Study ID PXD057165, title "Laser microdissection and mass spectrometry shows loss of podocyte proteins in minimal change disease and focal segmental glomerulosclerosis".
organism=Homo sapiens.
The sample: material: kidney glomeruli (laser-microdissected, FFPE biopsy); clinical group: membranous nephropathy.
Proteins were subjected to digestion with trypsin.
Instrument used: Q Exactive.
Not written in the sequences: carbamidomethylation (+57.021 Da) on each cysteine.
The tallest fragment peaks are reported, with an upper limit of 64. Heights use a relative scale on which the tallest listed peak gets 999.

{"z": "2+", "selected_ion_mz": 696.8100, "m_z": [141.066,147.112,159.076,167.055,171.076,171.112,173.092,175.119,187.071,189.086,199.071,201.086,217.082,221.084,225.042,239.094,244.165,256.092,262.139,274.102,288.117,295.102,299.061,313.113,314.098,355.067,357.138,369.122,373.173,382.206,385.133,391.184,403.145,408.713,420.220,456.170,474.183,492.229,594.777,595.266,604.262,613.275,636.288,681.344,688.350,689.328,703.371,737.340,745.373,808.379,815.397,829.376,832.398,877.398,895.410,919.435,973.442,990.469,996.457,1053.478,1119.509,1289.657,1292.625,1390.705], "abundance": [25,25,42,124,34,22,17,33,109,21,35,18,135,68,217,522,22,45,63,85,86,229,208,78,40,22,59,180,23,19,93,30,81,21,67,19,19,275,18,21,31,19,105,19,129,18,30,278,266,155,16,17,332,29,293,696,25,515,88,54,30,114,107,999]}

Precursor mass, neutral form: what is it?
1391.605 Da, obtained as 2 × (m/z − 1.00728).

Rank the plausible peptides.
ADSEASSGPVTEDK - almost certain, 99%

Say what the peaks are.
  147.112 y1
  262.139 y2
  391.184 y3
  492.229 y4
  688.350 y6
  745.373 y7
  832.398 y8
  919.435 y9
  990.469 y10
  1119.509 y11
  187.071 b2
  274.102 b3
  403.145 b4
  474.183 b5
  373.173 y3-H2O
  973.442 y10-NH3
  594.777 y12-H2O^2
  595.266 y12-NH3^2
  256.092 b3-H2O
  385.133 b4-H2O
  456.170 b5-H2O
  159.076 a2
  288.117 internal SEA

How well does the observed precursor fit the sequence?
Calculation gives m/z 696.8099, hence an error of +0.2 ppm.

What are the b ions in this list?
b2, b3, b4 and b5.

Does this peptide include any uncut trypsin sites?
There are none.